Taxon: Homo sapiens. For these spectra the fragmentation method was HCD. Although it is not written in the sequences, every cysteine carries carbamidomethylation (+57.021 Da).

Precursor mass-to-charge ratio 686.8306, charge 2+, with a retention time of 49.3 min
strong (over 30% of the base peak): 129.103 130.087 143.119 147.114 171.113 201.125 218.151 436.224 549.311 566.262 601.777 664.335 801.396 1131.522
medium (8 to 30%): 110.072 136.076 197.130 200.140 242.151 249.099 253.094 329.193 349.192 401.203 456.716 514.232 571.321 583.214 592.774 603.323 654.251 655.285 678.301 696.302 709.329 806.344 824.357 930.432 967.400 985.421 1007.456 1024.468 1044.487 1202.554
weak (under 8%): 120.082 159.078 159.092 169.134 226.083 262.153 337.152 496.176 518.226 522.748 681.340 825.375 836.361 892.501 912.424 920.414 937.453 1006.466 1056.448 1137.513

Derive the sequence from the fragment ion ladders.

The 2+ precursor at m/z 686.8306 corresponds to a neutral mass of 1371.647 Da.

Take water plus a proton (19.018) as the start and read the y series from the C-terminus:
y1 147.114: +128.096 = K
y2 218.151: +71.037 = A
y3 349.192: +131.041 = M
y4 436.224: +87.032 = S
y5 549.311: +113.087 = L/I
y6 664.335: +115.024 = D
y7 801.396: +137.061 = H
y8 930.432: +129.036 = E
y9 1044.487: +114.055 = N
y10 1131.522: +87.035 = S
y11 1202.554: +71.032 = A
Step from the final y ion to the whole peptide (MH+): 170.10 = a gap that fits A + V, or G + L/I (order open)

b ladder as read from the N-terminus, with a proton (1.007) as the base:
b2 171.113: +170.106 = a gap that fits A + V, or G + L/I (order open)
b3 242.151: +71.038 = A
b? 709.329: +467.178 = a gap (residues unknown)
b? 824.357: +115.028 = D
b? 1024.468: +200.111 = a gap that fits L/I + S, or T + V (order open)
Difference between MH+ less water and the last b ion: 330.18 = a gap (residues unknown)

Result: <gap 170.106>ASNEHDLSMAK, incomplete where a mass is shown. L stands for leucine or isoleucine, which have the same mass.

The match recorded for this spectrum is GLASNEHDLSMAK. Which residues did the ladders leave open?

The gap of 170.106 is GL, calculated 170.106.
Peptide mass: 1371.645 Da (calculated).

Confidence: secure
Peak identities: imm. H (110.072) | y1-H2O (129.103) | y1-NH3 (130.087) | a2 (143.119) | y1 (147.114) | AS internal (159.078) | b2 (171.113) | y2-H2O (200.140) | y2-NH3 (201.125) | y2 (218.151) | b3 (242.151) | HD internal (253.094) | y3 (349.192) | y7²⁺ (401.203) | y4 (436.224) | y8-H2O²⁺ (456.716) | y9-NH3²⁺ (514.232) | y9²⁺ (522.748) | y5 (549.311) | y10²⁺ (566.262) | y11-H2O²⁺ (592.774) | y11²⁺ (601.777) | y6 (664.335) | a7 (681.340) | b7 (709.329) | y7 (801.396) | b8-H2O (806.344) | b8 (824.357) | y8-H2O (912.424) | b9-NH3 (920.414) | y8 (930.432) | b10-H2O (1006.466) | b10-NH3 (1007.456) | b10 (1024.468) | y9 (1044.487) | y10 (1131.522) | b11-H2O (1137.513) | y11 (1202.554)